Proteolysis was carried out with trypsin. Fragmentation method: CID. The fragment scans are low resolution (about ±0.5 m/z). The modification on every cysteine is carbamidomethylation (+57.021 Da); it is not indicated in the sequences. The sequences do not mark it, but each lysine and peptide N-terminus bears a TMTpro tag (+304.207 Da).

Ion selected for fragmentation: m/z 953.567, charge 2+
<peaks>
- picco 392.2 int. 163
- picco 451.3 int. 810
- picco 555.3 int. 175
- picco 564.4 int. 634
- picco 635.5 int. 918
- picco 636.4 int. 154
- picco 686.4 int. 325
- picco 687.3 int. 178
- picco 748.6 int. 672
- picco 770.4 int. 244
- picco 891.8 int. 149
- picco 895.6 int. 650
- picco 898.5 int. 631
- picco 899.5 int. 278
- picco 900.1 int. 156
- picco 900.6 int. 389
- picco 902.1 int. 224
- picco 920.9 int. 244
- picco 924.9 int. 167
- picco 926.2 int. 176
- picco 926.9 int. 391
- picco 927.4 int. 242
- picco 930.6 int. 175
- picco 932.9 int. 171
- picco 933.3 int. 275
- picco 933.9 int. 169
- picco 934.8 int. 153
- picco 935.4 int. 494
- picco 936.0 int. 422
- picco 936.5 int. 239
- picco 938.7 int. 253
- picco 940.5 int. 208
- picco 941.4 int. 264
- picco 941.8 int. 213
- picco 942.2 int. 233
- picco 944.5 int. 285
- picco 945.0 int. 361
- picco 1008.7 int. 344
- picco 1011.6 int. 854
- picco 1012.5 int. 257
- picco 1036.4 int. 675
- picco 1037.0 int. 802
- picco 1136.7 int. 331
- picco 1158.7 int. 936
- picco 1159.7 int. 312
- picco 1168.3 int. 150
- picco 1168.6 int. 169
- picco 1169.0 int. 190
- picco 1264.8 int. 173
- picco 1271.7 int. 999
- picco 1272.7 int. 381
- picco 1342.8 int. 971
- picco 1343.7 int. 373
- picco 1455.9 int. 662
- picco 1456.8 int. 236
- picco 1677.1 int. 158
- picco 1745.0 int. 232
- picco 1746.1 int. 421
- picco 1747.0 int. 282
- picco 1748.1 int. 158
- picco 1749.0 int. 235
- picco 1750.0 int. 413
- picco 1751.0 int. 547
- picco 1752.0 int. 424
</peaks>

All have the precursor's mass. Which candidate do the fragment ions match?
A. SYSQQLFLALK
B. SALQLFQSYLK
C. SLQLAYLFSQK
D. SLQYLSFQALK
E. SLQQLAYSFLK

Choose A, SYSQQLFLALK.

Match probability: 0.99
Peak annotations:
- 392.2: b1
- 451.3: y1
- 555.3: b2
- 564.4: y2
- 635.5: y3
- 636.4: y3 isotope
- 748.6: y4
- 770.4: b4
- 895.6: y5
- 898.5: b5
- 899.5: b5 isotope
- 944.5: precursor-H2O++
- 1008.7: y6
- 1011.6: b6
- 1012.5: b6 isotope
- 1136.7: y7
- 1158.7: b7
- 1159.7: b7 isotope
- 1264.8: y8
- 1271.7: b8
- 1272.7: b8 isotope
- 1342.8: b9
- 1343.7: b9 isotope
- 1455.9: b10
- 1456.8: b10 isotope